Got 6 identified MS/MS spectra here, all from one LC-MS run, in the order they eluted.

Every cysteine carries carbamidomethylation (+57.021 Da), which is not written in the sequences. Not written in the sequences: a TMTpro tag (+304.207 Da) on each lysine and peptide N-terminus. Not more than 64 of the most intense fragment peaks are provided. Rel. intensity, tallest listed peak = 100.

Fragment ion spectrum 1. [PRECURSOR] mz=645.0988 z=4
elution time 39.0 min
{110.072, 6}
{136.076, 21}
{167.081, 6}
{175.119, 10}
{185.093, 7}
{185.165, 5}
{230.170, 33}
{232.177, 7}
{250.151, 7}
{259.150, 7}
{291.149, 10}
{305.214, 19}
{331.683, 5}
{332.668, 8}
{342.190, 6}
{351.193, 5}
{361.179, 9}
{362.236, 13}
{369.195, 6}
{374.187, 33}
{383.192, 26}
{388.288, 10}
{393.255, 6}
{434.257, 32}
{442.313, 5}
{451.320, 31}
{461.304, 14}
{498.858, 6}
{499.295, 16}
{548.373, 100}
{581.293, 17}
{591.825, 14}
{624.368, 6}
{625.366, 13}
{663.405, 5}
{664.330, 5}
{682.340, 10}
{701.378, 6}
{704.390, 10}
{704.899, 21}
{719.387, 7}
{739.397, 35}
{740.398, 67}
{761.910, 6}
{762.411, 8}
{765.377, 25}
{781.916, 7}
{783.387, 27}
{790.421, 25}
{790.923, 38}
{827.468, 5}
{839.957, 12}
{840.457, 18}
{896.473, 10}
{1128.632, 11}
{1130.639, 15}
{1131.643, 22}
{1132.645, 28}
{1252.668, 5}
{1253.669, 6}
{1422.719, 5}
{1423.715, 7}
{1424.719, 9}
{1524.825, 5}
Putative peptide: EM[Oxidation]TTIVGDGTTQEAVNKR as its M+3 isotope (prob. 99%)
Explained peaks:
ion	m/z
y1 +R	175.119
y8(2+)	625.366
y11(2+) +DGT	761.910
y12(2+) +G	790.421
y13(2+) +V	839.957
b1 +E	434.257
b2 +M[Oxidation]	581.293
b3 +T	682.340
b4 +T	783.387
b5 +I	896.473
y7-17	1131.643
b3-18	664.330
b4-64	719.387
b4-18	765.377
tag ion	305.214
y11(2+) M+1	762.411
y12(2+) M+1	790.923
y13(2+) M+1	840.457
y7-17 M+1	1132.645

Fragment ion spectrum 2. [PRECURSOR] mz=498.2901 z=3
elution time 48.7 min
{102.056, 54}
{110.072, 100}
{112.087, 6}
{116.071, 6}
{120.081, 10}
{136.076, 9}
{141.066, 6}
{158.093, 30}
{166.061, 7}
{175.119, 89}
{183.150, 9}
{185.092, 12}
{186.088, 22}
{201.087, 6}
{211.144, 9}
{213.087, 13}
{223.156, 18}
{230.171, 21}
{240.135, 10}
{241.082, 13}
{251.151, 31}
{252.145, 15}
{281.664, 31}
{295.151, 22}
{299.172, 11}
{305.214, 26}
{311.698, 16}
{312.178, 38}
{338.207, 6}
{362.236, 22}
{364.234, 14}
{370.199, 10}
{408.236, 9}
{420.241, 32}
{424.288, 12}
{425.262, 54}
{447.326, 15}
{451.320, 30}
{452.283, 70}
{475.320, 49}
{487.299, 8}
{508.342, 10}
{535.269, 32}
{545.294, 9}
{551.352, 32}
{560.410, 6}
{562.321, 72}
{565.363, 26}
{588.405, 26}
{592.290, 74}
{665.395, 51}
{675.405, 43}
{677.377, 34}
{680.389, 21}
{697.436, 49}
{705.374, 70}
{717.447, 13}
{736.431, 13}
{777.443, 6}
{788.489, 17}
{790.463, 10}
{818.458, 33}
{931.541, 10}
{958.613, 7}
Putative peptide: DN[Deamidated]GLLLHIHR (prob. 99%)
Explained peaks:
ion	m/z
y1 +R	175.119
y2 +H	312.178
y3 +I	425.262
y4 +H	562.321
y4(2+)	281.664
y5 +L	675.405
y5(2+)	338.207
y6 +L	788.489
b1 +D	420.241
b2 +N[Deamidated]	535.269
b3 +G	592.290
b4 +L	705.374
b5 +L	818.458
b6 +L	931.541
y1-17	158.093
y2-17	295.151
y3-17	408.236
y4-17	545.294
a4	677.377
a5	790.463
int. LH-28	223.156
int. LH	251.151
int. LLH	364.234
Imm-H	110.072
Imm-R-17	112.087
tag ion	305.214

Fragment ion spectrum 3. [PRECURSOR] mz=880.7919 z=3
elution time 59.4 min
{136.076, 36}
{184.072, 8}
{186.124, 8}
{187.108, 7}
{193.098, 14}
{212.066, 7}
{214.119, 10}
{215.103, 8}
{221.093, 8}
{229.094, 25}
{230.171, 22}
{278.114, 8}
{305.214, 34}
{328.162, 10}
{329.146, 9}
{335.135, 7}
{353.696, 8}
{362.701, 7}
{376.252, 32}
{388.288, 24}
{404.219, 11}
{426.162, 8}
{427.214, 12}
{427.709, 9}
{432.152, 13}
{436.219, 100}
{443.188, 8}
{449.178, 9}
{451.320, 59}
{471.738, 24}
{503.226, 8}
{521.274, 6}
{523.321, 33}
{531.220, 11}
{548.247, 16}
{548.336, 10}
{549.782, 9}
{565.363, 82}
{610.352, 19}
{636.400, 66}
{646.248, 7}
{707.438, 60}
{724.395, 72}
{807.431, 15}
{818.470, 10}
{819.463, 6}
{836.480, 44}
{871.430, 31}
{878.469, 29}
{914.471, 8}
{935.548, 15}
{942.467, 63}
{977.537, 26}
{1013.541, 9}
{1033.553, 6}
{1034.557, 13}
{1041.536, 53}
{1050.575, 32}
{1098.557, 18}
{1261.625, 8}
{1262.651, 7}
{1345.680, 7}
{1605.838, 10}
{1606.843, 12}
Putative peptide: AFSNM[Oxidation]AVGYNNVDVEAANK as its M+2 isotope (prob. 95%)
Explained peaks:
ion	m/z
y1 +K	451.320
y2 +N	565.363
y3 +A	636.400
y4 +A	707.438
y5 +E	836.480
y6 +V	935.548
y7 +D	1050.575
b1 +A	376.252
b2 +F	523.321
b3 +S	610.352
b4 +N	724.395
b5 +M[Oxidation]	871.430
b6 +A	942.467
b7 +V	1041.536
b8 +G	1098.557
b9 +Y	1261.625
y2-17	548.336
y5-18	818.470
y7-17	1033.553
b5-64	807.431
b6-64	878.469
b7-64	977.537
b8-64	1034.557
a6	914.471
a7	1013.541
int. NV-28	186.124
int. VD-28	187.108
int. GY-28	193.098
int. NV	214.119
int. VD	215.103
int. GY	221.093
int. NN	229.094
int. YN	278.114
int. NNV	328.162
int. NVD	329.146
int. GYN	335.135
int. NNVD	443.188
int. GYNN	449.178
Imm-Y	136.076
tag ion	305.214

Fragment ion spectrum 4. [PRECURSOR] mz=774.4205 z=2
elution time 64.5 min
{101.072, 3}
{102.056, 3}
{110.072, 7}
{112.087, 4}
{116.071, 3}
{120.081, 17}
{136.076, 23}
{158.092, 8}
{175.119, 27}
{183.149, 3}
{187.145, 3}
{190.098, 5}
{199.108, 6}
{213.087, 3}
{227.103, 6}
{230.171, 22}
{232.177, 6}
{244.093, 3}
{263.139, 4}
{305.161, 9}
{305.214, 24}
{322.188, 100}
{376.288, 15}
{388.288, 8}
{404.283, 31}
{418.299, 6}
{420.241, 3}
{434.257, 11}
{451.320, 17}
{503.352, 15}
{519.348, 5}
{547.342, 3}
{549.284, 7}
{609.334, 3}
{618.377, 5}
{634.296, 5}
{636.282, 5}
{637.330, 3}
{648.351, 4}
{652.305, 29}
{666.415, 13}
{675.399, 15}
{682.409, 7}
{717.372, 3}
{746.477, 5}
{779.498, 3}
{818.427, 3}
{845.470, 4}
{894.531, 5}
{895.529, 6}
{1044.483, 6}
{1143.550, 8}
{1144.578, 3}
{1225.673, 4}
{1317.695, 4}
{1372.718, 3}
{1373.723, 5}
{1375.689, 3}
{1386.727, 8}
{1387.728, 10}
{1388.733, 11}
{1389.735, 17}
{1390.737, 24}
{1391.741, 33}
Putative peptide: VVYIDQSDFR as its M+2 isotope (prob. 99%)
Explained peaks:
ion	m/z
y1 +R	175.119
y2 +F	322.188
y5 +QSD	652.305
b1 +V	404.283
b2 +V	503.352
b3 +Y	666.415
b4 +I	779.498
b5 +D	894.531
y1-17	158.092
y2-17	305.161
y5-18	634.296
a1	376.288
int. DQ	244.093
int. VY	263.139
Imm-Q	101.072
Imm-R-17	112.087
Imm-F	120.081
Imm-Y	136.076
tag ion	305.214
b5 M+1	895.529

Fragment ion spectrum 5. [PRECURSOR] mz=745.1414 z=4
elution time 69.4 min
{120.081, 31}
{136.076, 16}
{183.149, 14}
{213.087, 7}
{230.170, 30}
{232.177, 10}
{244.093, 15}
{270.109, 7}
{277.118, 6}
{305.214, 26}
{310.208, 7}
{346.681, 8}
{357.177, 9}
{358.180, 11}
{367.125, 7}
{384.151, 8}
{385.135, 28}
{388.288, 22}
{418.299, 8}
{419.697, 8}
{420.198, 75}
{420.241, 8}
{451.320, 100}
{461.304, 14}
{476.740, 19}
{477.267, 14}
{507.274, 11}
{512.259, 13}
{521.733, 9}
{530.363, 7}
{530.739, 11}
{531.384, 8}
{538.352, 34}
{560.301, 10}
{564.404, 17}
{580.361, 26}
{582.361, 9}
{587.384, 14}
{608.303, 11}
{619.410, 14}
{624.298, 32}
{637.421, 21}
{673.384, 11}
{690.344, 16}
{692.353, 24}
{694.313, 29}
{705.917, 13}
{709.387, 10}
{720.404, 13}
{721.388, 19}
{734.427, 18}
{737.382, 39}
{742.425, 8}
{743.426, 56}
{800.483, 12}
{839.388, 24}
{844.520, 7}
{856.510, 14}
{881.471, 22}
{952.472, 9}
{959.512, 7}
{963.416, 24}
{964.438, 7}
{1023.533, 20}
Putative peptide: DGM[Oxidation]LPN[Deamidated]GDFELGPKPSDMK (prob. 85%)
Explained peaks:
ion	m/z
y1 +K	451.320
y2 +M	582.361
y5 +PSD	881.471
y7(2+) +PK	705.917
y8(2+) +G	734.427
b1 +D	420.241
b2 +G	477.267
b3 +M[Oxidation]	624.298
b4 +L	737.382
b3-64	560.301
b4-64	673.384
a4	709.387
int. PN[Deamidated]G	270.109
int. M[Oxidation]LP	358.180
int. PN[Deamidated]GD	385.135
int. GPK	587.384
Imm-F	120.081
tag ion	305.214

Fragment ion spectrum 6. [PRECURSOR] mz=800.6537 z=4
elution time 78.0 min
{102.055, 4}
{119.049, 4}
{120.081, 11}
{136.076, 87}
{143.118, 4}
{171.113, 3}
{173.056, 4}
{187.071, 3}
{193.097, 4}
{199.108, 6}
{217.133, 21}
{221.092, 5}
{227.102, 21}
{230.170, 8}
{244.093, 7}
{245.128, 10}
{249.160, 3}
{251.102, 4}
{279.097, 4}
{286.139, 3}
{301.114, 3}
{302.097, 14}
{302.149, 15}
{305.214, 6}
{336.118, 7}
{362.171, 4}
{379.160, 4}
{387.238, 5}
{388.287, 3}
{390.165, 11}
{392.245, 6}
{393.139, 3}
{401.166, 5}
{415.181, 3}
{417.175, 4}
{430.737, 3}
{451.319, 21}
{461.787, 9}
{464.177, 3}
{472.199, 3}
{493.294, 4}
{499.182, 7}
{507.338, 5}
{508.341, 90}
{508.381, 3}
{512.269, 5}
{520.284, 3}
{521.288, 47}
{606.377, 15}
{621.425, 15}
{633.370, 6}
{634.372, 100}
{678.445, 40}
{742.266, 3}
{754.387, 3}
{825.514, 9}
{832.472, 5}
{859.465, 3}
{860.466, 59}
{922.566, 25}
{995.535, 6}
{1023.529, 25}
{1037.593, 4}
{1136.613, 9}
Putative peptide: SEIPEYLN[Deamidated]GEVAGDYGYDPFGLGK (prob. 85%)
Explained peaks:
ion	m/z
y1 +K	451.319
y2 +G	508.341
y3 +L	621.425
y4 +G	678.445
y5 +F	825.514
y6 +P	922.566
y6(2+)	461.787
y7 +D	1037.593
b1 +S	392.245
b2 +E	521.288
b3 +I	634.372
b5 +PE	860.466
b6 +Y	1023.529
b7 +L	1136.613
a2	493.294
a3	606.377
a5	832.472
a6	995.535
int. VA-28	143.118
int. VA	171.113
int. N[Deamidated]G	173.056
int. GE	187.071
int. YG-28	193.097
int. PE-28	199.108
int. PF-28	217.133
int. YG	221.092
int. PE	227.102
int. AGD	244.093
int. PF	245.128
int. DY-28	251.102
int. DY	279.097
int. LN[Deamidated]G	286.139
int. N[Deamidated]GE	302.097
int. PFG	302.149
int. GDY	336.118
int. PEY	390.165
int. GDYG	393.139
int. N[Deamidated]GEV	401.166
int. LN[Deamidated]GE	415.181
int. DPFG	417.175
int. DYGY	499.182
Imm-E	102.055
Imm-F	120.081
Imm-Y	136.076
tag ion	305.214

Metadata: Sample species: Arabidopsis thaliana. Sample details: material: seedlings; medium: MS solid medium. The proteins underwent trypsin digestion. Spectra were acquired by HCD fragmentation; the instrument was Q Exactive HF.